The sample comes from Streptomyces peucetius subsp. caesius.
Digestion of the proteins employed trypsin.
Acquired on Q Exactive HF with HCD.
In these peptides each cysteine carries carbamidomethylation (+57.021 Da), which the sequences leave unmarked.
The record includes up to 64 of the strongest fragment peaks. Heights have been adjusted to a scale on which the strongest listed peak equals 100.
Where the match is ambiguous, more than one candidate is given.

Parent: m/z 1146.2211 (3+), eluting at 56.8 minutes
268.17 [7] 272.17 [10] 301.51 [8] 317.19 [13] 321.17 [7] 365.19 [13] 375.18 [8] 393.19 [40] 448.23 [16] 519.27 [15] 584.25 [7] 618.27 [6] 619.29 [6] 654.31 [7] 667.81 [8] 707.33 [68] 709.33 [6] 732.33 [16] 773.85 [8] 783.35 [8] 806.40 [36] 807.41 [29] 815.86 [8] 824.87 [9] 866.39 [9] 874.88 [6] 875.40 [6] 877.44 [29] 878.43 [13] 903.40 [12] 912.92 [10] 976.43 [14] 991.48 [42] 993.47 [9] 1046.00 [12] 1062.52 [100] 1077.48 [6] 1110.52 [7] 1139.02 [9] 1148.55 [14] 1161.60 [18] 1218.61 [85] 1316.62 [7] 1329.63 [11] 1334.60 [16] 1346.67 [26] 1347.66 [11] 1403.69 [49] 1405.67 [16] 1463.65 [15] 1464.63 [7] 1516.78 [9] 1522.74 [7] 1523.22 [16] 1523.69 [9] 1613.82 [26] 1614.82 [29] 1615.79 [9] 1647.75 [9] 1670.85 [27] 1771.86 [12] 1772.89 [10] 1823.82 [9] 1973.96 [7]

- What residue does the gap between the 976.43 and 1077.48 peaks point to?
  Between the peaks lies a gap of 101.05, matching threonine (T), for which the residue mass is 101.05.

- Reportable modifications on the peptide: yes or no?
  No, none.

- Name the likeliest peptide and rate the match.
  - TPGHPEYGHTTGVETTTGPLGQGVANAVGMAMAAR: 0.99

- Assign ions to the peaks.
  - 268.17: int GPL
- 317.19: y3
- 365.19: a4
- 375.18: b4-H2O
- 393.19: b4
- 448.23: y4
- 519.27: y5
- 584.25: int PEYGH
- 618.27: b12++
- 619.29: b6
- 667.81: b13++
- 707.33: y7
- 732.33: b14++
- 773.85: b15-H2O++
- 806.40: y8
- 807.41: y17++
- 877.44: y9
- 903.40: b18-H2O++
- 976.43: b9
- 991.48: y10
- 1046.00: b21++
- 1062.52: y11
- 1077.48: b10
- 1161.60: y12
- 1218.61: y13
- 1316.62: b13-H2O
- 1329.63: y14-NH3
- 1334.60: b13
- 1346.67: y14
- 1403.69: y15
- 1463.65: b14
- 1516.78: y16
- 1522.74: y31++
- 1613.82: y17
- 1614.82: y17 M+1
- 1647.75: b16-H2O
- 1670.85: y18
- 1823.82: b18

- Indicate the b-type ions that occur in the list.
  b4, b6, b9, b10, b12, b13, b14, b18 and b21.

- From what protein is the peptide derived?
  Transketolase (tkt, A0ABY6I696), residues 109 to 143.

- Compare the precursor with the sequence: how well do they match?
  Theoretical m/z 1146.2173; mass error +3.3 ppm.